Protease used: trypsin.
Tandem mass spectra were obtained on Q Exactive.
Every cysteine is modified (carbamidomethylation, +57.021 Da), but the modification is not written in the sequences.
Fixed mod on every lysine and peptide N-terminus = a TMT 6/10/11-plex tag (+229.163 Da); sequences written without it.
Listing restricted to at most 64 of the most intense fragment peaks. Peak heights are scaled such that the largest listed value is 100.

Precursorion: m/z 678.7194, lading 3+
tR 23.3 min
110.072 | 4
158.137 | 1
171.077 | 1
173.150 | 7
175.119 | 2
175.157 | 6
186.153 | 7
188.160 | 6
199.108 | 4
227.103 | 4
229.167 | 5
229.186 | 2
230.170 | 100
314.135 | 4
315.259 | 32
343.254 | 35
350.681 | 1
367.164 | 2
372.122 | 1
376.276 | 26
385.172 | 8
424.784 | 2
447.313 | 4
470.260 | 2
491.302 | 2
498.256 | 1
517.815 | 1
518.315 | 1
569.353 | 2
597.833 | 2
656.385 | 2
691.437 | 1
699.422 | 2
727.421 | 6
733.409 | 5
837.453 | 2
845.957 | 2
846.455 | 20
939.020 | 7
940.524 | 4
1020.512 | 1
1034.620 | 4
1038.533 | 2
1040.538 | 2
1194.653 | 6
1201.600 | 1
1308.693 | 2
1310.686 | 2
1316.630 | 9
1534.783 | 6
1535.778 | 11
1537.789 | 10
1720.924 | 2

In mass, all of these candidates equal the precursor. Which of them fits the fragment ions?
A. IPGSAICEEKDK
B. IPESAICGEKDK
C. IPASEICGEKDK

B, which is IPESAICGEKDK. In terms of matched b and y ions, the counts are 5 for A, 13 for B and 10 for C.

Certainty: 0.99
Annotated peaks:
  230.170 intact tag
  314.135 int. PES
  315.259 a1+
  343.254 b1+
  376.276 y1+
  385.172 int. PESA
  424.784 y3++
  491.302 y2+
  498.256 int. PESAI
  517.815 y5++
  518.315 y5++ isotope
  569.353 b3+
  597.833 y6++
  656.385 b4+
  699.422 a5+
  727.421 b5+
  733.409 y9++
  837.453 y11-H2O++
  846.455 y11++
  1034.620 y5+
  1194.653 y6+